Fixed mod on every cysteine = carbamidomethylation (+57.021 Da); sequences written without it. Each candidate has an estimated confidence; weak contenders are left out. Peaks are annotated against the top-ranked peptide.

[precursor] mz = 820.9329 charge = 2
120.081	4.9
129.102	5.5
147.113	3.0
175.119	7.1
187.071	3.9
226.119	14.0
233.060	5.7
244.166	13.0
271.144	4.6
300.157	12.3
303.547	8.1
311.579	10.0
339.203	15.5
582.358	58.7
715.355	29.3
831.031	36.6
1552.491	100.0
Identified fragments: 129.102: y1-H2O, 147.113: y1, 187.071: b2, 244.166: y2, 300.157: b3, 339.203: LPQ internal, 582.358: y5
Ranked matches: {"GELDSAMELLPQIPK": 0.90}
Mods: none
Elemental formula: C72H121N17O24S
Share of listed intensity explained: 34%
Cleavages seen: 5 of 14
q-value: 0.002
From protein: Coatomer subunit beta' (CHLRE_02g118500v5, A8JGS8)
Organism: Chlamydomonas reinhardtii
Neutral mass: 1639.851 Da

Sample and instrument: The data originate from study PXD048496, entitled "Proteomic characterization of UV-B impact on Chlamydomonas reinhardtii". Source organism: Chlamydomonas reinhardtii. Sample conditions: material: cells, membrane-enriched pellet; treatment: control (UV-B blocked); time: 16 h; medium: High Salt Medium. Enzymatic digestion was performed using trypsin. Instrument = Q Exactive HF.